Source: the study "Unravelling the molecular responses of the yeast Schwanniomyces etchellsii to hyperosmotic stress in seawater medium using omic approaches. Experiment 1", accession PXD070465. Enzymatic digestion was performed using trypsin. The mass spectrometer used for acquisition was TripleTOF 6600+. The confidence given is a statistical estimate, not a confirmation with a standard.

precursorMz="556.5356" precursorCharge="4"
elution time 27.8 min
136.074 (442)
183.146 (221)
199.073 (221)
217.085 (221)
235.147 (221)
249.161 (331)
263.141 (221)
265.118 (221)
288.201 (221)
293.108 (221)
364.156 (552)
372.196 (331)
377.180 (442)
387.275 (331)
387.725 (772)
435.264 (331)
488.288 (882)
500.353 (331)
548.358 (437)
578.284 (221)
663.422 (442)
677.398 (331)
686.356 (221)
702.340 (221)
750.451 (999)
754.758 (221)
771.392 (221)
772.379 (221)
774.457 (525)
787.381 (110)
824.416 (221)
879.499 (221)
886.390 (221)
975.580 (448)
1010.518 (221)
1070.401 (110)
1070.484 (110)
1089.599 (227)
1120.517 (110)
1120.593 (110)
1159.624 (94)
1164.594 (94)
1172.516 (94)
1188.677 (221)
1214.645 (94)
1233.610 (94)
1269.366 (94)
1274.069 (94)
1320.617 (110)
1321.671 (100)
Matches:
1. YEALSDPSKLESEPELFIR [99%]
Modified residues: none | Molecular formula: C100H155N23O34 | Error: +1.2 ppm | Intensity explained: 32% | Precursor neutral mass: 2222.113 Da | Stretches of unproven order: Y1-E2, L4-E11, I18-R19
Ion assignments:
136.07 immonium Y
265.12 a2
288.20 y2
293.11 b2
364.16 b3
387.73 y6 2+
435.26 y3
548.36 y4
677.40 y5
774.46 y6
1214.65 y10-H2O
1233.61 b11
1320.62 b12